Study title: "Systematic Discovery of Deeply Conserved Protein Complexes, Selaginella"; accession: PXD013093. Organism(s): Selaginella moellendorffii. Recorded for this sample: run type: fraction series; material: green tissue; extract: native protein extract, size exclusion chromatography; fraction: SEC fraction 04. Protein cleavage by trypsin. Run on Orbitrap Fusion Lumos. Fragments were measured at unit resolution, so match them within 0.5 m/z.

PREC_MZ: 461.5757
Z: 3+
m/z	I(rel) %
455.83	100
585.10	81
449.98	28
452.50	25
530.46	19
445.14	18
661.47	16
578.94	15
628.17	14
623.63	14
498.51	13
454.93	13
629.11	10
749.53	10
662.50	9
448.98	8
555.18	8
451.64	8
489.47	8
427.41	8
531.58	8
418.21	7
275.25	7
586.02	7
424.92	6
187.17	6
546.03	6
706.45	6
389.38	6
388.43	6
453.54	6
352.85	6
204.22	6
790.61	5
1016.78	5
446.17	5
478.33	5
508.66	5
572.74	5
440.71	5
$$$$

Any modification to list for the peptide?
Nope.

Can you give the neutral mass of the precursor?
From (m/z − 1.00728) × 3 we get 1381.705 Da.

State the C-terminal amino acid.
Lysine, K.

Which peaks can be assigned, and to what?
187.17 y2-NH3; 204.22 y2; 275.25 y3; 352.85 b6-H2O 2+; 388.43 y4; 427.41 b7 2+; 455.83 parent-H2O 3+; 489.47 b9-H2O 2+; 498.51 b9 2+; 530.46 y6; 531.58 y6 M+1; 546.03 b10-H2O 2+; 555.18 b10 2+; 572.74 y11 2+; 623.63 y12 2+; 661.47 y7; 662.50 y7 M+1; 790.61 y8; 1016.78 y10

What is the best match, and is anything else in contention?
HTKPEEMAAIAGK, probability 99%

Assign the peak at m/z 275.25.
The m/z 275.25 peak is y3, meaning the last 3 residues (AGK), charge 1+.